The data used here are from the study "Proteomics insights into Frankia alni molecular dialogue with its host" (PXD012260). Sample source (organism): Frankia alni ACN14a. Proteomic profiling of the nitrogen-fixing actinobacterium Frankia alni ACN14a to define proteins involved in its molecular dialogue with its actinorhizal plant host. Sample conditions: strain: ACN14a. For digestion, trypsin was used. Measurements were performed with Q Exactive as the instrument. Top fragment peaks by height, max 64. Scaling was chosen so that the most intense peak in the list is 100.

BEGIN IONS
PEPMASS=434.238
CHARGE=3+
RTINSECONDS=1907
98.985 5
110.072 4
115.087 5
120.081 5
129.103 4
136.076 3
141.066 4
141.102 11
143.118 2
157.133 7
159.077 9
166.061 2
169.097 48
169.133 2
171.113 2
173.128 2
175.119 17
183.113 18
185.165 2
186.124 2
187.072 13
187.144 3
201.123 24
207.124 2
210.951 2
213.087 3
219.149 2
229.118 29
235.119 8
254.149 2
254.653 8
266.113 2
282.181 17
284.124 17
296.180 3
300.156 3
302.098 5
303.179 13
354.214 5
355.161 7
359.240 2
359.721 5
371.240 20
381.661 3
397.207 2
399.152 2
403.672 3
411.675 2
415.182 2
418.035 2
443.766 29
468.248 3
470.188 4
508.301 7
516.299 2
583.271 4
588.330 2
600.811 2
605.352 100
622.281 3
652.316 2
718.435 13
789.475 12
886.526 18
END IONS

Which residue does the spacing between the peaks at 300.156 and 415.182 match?
The peaks are 115.026 apart, matching aspartate (D) with residue mass 115.027.

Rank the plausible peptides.
* LDADPALPHPVR | 99%

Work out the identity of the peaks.
y1: 175.119
y3: 371.240
y3^2: 186.124
y4: 508.301
y4^2: 254.653
y5: 605.352
y5^2: 303.179
y6: 718.435
y6^2: 359.721
y7: 789.475
y8: 886.526
y8^2: 443.766
b2: 229.118
b3: 300.156
b4: 415.182
b6: 583.271
y3-NH3: 354.214
y5-NH3: 588.330
a2: 201.123
int(PA-CO): 141.102
int(DA-CO): 159.077
int(PA): 169.097
int(DA): 187.072
int(PH-CO): 207.124
int(DP): 213.087
int(PH): 235.119
int(PAL): 282.181
int(ADP): 284.124
int(DAD): 302.098
int(ADPA): 355.161
int(DPAL): 397.207
int(DADP): 399.152
immonium H: 110.072